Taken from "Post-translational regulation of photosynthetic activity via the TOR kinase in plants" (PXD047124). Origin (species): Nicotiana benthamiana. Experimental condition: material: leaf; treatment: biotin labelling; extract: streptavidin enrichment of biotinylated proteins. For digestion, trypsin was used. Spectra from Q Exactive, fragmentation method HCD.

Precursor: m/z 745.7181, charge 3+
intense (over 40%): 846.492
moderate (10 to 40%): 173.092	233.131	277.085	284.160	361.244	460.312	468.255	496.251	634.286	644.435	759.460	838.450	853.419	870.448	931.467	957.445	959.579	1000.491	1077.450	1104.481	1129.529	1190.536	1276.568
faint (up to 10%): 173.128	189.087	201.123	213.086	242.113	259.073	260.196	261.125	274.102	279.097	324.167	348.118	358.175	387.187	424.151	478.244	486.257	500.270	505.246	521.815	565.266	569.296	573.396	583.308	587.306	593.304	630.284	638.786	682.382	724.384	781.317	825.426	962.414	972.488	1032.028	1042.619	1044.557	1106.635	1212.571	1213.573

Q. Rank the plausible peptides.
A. TASVHPPYFEM(ox)ISDAIVTLK
Reliability: 99%

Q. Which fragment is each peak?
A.
- y2 +LK, 260.196
- y3 +T, 361.244
- y4 +V, 460.312
- y5 +I, 573.396
- y6 +A, 644.435
- y7 +D, 759.460
- y8 +S, 846.492
- y9 +I, 959.579
- y15^2+, 870.448
- y18^2+ +SVH, 1032.028
- b2 +TA, 173.092
- b5 +SVH, 496.251
- b6 +P, 593.304
- b8 +PY, 853.419
- b9 +F, 1000.491
- b10 +E, 1129.529
- b10^2+, 565.266
- b11 +M(ox), 1276.568
- b11^2+, 638.786
- y10-64, 1042.619
- y15-64^2+, 838.450
- b3-18, 242.113
- b5-18, 478.244
- b11-64, 1212.571
- a5, 468.255
- a8, 825.426
- a9, 972.488
- parent-64^3+, 724.384
- IS-28 internal, 173.128
- IS internal, 201.123
- EM(ox)-18 internal, 259.073
- PY internal, 261.125
- SDA internal, 274.102
- EM(ox) internal, 277.085
- SVH internal, 324.167
- PPY internal, 358.175
- ISDA internal, 387.187
- FEM(ox) internal, 424.151
- PPYF internal, 505.246
- PPYFE internal, 634.286
- PPYFEM(ox) internal, 781.317
- b11-64 M+1, 1213.573